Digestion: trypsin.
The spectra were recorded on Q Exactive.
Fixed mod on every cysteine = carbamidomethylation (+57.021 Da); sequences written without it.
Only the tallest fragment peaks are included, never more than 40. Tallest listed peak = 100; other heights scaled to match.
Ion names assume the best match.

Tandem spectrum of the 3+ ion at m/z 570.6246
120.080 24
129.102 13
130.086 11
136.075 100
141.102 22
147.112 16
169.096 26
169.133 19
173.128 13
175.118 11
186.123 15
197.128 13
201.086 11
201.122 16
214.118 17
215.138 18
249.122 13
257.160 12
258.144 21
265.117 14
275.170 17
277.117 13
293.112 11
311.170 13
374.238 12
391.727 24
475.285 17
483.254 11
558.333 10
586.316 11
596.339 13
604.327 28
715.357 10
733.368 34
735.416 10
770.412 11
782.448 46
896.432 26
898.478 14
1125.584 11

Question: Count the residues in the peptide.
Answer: Peptide length = 15 residues.

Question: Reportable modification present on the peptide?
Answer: No, none to report.

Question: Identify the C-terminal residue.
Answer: K = lysine.

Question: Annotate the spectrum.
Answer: y1-H2O = 129.10 | y1-NH3 = 130.09 | Imm-Y = 136.08 | y1 = 147.11 | a2 = 173.13 | int TL-H2O = 197.13 | int AE = 201.09 | b2 = 201.12 | int TL = 215.14 | y2-H2O = 257.16 | y2-NH3 = 258.14 | int EY-CO = 265.12 | y2 = 275.17 | int EY = 293.11 | b3-H2O = 311.17 | y3 = 374.24 | y4 = 475.29 | b5-H2O = 483.25 | y5-H2O = 586.32 | b6-H2O = 596.34 | y5 = 604.33 | y6-H2O = 715.36 | y6 = 733.37 | y7 = 896.43

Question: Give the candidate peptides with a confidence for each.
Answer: VTQATLAEYEETVQK
Conf.: very high

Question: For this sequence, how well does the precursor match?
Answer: By calculation the m/z is 570.6246, which means an error of 0.0 ppm.

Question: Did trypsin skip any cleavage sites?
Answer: No.

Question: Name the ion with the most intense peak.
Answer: m/z 136.075 is Imm-Y: the immonium ion of tyrosine.

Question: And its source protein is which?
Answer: aldehyde dehydrogenase (NAD(+)) (ALDH7A1, A0A671URL5), residues 71 to 85.